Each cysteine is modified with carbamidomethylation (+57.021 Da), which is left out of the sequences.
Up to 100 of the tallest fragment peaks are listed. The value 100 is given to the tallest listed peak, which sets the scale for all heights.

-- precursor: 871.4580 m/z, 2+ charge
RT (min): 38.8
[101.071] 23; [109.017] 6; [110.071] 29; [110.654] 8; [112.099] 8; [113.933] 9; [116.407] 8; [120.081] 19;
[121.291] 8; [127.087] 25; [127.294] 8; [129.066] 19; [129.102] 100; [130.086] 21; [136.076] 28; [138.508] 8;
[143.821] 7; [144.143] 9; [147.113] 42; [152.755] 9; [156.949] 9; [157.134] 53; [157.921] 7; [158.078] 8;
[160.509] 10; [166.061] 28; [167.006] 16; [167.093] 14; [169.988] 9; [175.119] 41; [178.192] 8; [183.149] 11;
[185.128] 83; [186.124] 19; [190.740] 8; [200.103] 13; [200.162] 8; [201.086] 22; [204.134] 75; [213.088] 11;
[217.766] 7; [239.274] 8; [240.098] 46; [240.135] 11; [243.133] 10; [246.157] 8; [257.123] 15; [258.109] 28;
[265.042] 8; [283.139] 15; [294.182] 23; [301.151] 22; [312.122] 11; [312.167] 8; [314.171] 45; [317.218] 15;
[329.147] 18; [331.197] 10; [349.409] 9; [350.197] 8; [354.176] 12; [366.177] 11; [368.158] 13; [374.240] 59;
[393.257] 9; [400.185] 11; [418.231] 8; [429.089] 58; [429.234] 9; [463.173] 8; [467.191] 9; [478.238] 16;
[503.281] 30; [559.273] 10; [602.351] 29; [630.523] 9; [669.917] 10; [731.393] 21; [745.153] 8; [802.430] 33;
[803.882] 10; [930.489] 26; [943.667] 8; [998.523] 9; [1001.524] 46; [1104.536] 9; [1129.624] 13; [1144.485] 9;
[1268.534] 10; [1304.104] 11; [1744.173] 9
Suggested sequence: (+43.01)-IAEQQKAQAEVEGLGK (0.85); IAEQQK(+43.01)AQAEVEGLGK (0.10)
The site of the modification is ambiguous.
PTMs: carbamylation on the N-terminus
Elemental formula: C73H124N22O27
Monoisotopic mass: 1740.9006 Da
Mass error: +0.5 ppm
Cleavages seen: 11 of 15
Organism: Homo sapiens
Precursor neutral mass: 1740.901 Da
Labelled peaks (best match): 129.102: a1, 204.134: y2, 374.240: y4, 1001.524: y10, 147.113: y1, 802.430: y8, 503.281: y5, 602.351: y6, 930.489: y9, 101.071: imm Q, 130.086: y1-17, 731.393: y7, 186.124: y2-18, 329.147: internal-AEQ, 317.218: y3, 1129.624: y11, 400.185: internal-AQAE

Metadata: The sample material stems from Homo sapiens. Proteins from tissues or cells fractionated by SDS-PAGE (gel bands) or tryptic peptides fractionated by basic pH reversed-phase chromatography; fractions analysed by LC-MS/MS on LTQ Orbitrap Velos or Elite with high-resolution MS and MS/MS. The sample was digested using trypsin. Dissociation method: HCD.